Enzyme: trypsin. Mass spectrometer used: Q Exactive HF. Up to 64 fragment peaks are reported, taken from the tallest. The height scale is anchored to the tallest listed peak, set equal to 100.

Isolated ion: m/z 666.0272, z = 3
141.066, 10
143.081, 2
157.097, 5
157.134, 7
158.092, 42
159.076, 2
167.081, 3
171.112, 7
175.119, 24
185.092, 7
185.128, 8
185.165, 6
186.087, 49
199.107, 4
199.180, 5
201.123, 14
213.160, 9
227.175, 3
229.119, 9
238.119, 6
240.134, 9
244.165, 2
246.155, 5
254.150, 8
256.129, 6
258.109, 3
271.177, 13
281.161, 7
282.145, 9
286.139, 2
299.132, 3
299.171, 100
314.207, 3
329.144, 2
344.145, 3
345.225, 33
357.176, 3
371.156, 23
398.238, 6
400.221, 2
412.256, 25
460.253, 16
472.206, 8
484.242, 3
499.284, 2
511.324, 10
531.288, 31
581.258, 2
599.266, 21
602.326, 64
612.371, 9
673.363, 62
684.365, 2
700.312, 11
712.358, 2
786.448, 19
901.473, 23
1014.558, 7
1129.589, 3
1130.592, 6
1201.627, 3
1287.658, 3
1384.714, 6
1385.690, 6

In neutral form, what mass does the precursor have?
Evaluating 3 × (m/z − 1.00728) gives 1995.060 Da.

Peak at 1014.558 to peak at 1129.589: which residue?
Gap of 115.031 observed, consistent with residue mass 115.027 for aspartate (D).

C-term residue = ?
Arginine, R.

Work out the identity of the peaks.
175.12: y1 +R, 246.16: y2 +A, 345.23: y3 +V, 460.25: y4 +D, 531.29: y5 +A, 602.33: y6 +A, 673.36: y7 +A, 786.45: y8 +L, 901.47: y9 +D, 1014.56: y10 +L, 1129.59: y11 +D, 1287.66: y13 +SA, 1384.71: y14 +P, 186.09: b2 +NA, 299.17: b3 +I, 412.26: b4 +I, 511.32: b5 +V, 612.37: b6 +T, 281.16: b3-18, 282.15: b3-17, 158.09: a2, 271.18: a3, 141.07: internal SA-18, 143.08: internal AA, 157.10: internal PS-28, 157.13: internal AI-28, 159.08: internal SA, 167.08: internal PS-18, 171.11: internal VA, 185.09: internal PS, 185.13: internal AI, 185.17: internal IV-28, 199.11: internal TP, 199.18: internal II-28, 201.12: internal VT, 213.16: internal IV, 227.18: internal II, 229.12: internal DL, 238.12: internal PSA-18, 256.13: internal PSA, 258.11: internal AAD, 286.14: internal TPS, 314.21: internal IVT, 329.14: internal AAAD, 344.15: internal DLD, 357.18: internal TPSA, 371.16: internal PSAD, 484.24: internal PSADL, 599.27: internal PSADLD

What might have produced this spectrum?
NAIIVTPSADLDLAAADVAR, probability 0.99